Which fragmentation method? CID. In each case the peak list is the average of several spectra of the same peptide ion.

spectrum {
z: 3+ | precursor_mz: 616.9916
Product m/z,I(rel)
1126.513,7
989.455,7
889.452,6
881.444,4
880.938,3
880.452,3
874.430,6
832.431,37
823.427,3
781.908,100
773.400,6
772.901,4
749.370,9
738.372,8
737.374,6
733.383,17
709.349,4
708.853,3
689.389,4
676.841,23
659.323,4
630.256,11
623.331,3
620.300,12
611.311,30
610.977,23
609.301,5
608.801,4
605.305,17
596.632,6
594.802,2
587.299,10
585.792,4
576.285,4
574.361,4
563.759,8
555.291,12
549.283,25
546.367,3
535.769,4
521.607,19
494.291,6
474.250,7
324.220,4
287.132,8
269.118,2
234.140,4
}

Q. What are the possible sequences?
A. ANTPILLHDHNEFLSK (99%)

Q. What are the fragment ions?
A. 234.140 (y2); 494.291 (y4); 623.331 (y5); 737.374 (y6); 874.430 (y7); 989.455 (y8); 1126.513 (y9); 563.759 (y9^2); 620.300 (y10^2); 676.841 (y11^2); 733.383 (y12^2); 781.908 (y13^2); 521.607 (y13^3); 832.431 (y14^2); 555.291 (y14^3); 889.452 (y15^2); 287.132 (b3); 772.901 (y13-H2O^2); 773.400 (y13-NH3^2); 823.427 (y14-H2O^2); 880.452 (y15-H2O^2); 880.938 (y15-NH3^2); 269.118 (b3-H2O); 610.977 (p-H2O^3); 611.311 (p-NH3^3); 324.220 (int PIL); 574.361 (int PILLH); 689.389 (int PILLHD); 881.444 (y15-NH3^2 M+1)